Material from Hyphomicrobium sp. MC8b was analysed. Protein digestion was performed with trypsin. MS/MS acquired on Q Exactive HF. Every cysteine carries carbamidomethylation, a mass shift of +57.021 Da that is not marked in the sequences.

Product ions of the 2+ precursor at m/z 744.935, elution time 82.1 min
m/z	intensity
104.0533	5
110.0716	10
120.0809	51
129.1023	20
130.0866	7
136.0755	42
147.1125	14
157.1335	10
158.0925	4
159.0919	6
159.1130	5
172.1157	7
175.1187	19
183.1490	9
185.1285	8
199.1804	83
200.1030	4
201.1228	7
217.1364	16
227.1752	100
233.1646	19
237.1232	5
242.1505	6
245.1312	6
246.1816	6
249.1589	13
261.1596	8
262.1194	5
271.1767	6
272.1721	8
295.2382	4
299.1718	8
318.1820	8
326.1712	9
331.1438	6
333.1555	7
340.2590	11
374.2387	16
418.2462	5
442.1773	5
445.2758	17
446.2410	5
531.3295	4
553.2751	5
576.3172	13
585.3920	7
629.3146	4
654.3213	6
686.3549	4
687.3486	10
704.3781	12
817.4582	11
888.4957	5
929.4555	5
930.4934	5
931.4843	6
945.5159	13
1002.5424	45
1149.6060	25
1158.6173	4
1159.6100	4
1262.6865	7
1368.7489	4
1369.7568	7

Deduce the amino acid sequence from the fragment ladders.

The precursor at m/z 744.935 with charge 2+ has a neutral mass of 1487.855 Da.

Start at 19.018 (water plus a proton) and follow the y series from the C-terminus:
y1 147.1125: +128.0947 = K
y2 246.1816: +99.0691 = V
y? 374.2387: +128.0571 = tentatively Q, or A + G, order unknown
y? 445.2758: +71.0371 = A
y? 576.3172: +131.0414 = M
y? 704.3781: +128.0609 = Q
y? 817.4582: +113.0801 = L/I
y? 888.4957: +71.0375 = A
y? 945.5159: +57.0202 = G
y? 1002.5424: +57.0265 = G
y? 1149.6060: +147.0636 = F
y? 1262.6865: +113.0805 = L/I
From the final y ion to the whole peptide (MH+): 226.18 = a mass that would fit L/I + L/I

Beginning at a proton (1.007), read the b ions from the N-terminus:
b2 227.1752: +226.1679 = a mass that would fit L/I + L/I
b3 340.2590: +113.0838 = L/I

From these steps alone: {226.1679}LFGGALQMA{128.0571}VK. Mass does not tell L from I, so L stands for either.

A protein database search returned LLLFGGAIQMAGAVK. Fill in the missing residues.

The gap of 226.1679 is LL, calculated 226.168.
The gap of 128.0571 is GA, calculated 128.059.
Whole peptide: calculated 1487.853 Da, measured 1487.855.

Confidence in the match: 99%
Matched peaks: 104.0533 (imm. M), 120.0809 (imm. F), 129.1023 (y1-H2O), 130.0866 (y1-NH3), 147.1125 (y1), 157.1335 (AI-CO internal), 185.1285 (AI internal), 199.1804 (a2), 200.1030 (AGA internal), 227.1752 (b2), 233.1646 (LF-CO internal), 242.1505 (IQ internal), 246.1816 (y2), 261.1596 (LF internal), 262.1194 (FGG internal), 299.1718 (GGAI internal), 318.1820 (LFG internal), 331.1438 (QMA internal), 333.1555 (FGGA internal), 340.2590 (b3), 374.2387 (y4), 445.2758 (y5), 576.3172 (y6), 687.3486 (y7-NH3), 704.3781 (y7), 817.4582 (y8), 888.4957 (y9), 945.5159 (y10), 1002.5424 (y11), 1149.6060 (y12), 1262.6865 (y13)